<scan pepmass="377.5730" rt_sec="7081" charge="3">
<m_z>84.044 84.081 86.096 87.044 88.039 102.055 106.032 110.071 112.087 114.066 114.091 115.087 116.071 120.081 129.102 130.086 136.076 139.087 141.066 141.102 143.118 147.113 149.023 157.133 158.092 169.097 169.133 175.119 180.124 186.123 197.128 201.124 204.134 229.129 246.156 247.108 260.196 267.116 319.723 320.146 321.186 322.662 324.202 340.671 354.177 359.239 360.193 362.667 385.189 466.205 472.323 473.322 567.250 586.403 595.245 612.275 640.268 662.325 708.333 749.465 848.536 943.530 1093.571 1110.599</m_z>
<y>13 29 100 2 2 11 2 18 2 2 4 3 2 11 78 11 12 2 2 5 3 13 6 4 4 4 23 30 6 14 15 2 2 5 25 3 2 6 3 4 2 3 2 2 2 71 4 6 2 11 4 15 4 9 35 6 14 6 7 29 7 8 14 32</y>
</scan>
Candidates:
#1 GKPVYILK[Carbamidomethyl]R: 0.70
Measured neutral mass: 1129.697 Da
Fragment assignments: 175.12 is y1+ | 473.32 is y3+ | 586.40 is y4+ | 749.47 is y5+ | 848.54 is y6+ | 186.12 is b2+ | 158.09 is y1-NH3+ | 169.10 is b2-NH3+ | 321.19 is b6-NH3++ | 360.19 is int(PVY) | 84.08 is K-NH3 immonium | 86.10 is L/I immonium | 112.09 is R-NH3 immonium | 136.08 is Y immonium

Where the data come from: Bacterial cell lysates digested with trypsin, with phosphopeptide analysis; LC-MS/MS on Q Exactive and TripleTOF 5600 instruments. Recorded for this sample: organism: Helicobacter pylori. The protease here was trypsin.